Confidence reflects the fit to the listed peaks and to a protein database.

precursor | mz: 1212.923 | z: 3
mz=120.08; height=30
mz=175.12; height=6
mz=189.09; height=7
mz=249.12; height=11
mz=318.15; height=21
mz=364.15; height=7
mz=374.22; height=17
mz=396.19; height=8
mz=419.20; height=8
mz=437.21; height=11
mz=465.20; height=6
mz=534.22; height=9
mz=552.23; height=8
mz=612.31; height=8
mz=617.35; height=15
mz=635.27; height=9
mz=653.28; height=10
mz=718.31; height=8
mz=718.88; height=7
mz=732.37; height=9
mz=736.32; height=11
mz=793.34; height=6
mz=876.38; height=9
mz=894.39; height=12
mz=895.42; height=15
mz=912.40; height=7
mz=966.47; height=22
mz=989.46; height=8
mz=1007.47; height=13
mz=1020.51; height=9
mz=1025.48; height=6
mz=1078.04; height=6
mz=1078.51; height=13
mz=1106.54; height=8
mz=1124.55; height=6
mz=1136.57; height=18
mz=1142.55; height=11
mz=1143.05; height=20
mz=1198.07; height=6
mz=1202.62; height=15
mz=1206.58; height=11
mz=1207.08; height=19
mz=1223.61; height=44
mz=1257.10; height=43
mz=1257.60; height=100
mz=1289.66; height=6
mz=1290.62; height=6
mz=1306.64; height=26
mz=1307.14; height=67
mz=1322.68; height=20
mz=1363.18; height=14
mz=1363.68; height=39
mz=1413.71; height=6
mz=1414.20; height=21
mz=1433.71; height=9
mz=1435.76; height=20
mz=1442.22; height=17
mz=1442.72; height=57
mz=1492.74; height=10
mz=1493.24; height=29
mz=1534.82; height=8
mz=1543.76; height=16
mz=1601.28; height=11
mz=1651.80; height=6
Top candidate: STFTDTTGTLVTQEDSSMEAVLVSGIAYDKDQAR
Estimated probability: 0.99
Mods: none; Intensity explained: 80%; Bonds covered: 23 of 33; Protein: Aspartokinase (DVU_1913, Q72AS8); Location: 230-263; Species: Nitratidesulfovibrio vulgaris; Stretches of unproven order: S1-T2, F3-T4, S16-A20, G25-I26, D29-D31, Q32-A33
Fragment matches: 175.12 -> y1, 374.22 -> y3, 732.37 -> y6, 895.42 -> y7, 966.47 -> y8, 1136.57 -> y10, 1223.61 -> y11, 612.31 -> y11++, 1322.68 -> y12, 1435.76 -> y13, 1534.82 -> y14, 1020.51 -> y19++, 1078.04 -> y20++, 1142.55 -> y21++, 1206.58 -> y22++, 1257.10 -> y23++, 1306.64 -> y24++, 1363.18 -> y25++, 1413.71 -> y26++, 1442.22 -> y27++, 1492.74 -> y28++, 189.09 -> b2, 437.21 -> b4, 552.23 -> b5, 653.28 -> b6, 912.40 -> b9, 1025.48 -> b10, 1124.55 -> b11, 1198.07 -> y22-NH3++, 1433.71 -> y27-NH3++, 318.15 -> b3-H2O, 419.20 -> b4-H2O, 534.22 -> b5-H2O, 635.27 -> b6-H2O, 736.32 -> b7-H2O, 793.34 -> b8-H2O, 894.39 -> b9-H2O, 1007.47 -> b10-H2O, 1106.54 -> b11-H2O, 249.12 -> internal TF, 364.15 -> internal FTD, 465.20 -> internal TFTD, 120.08 -> imm(F), 1143.05 -> y21++ M+1, 1207.08 -> y22++ M+1, 1257.60 -> y23++ M+1, 1307.14 -> y24++ M+1, 1363.68 -> y25++ M+1, 1493.24 -> y28++ M+1

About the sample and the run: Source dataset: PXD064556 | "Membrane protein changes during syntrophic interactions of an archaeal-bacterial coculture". Organisms in this study: Nitratidesulfovibrio vulgaris str. Hildenborough and Methanococcus maripaludis S2. Conditions of this sample: material: whole cells; medium: CCMA medium, anaerobic, 37 °C; time: stationary phase. Peptides were produced with trypsin as the protease. MS2 spectra: HCD, acquired on Orbitrap Exploris 480.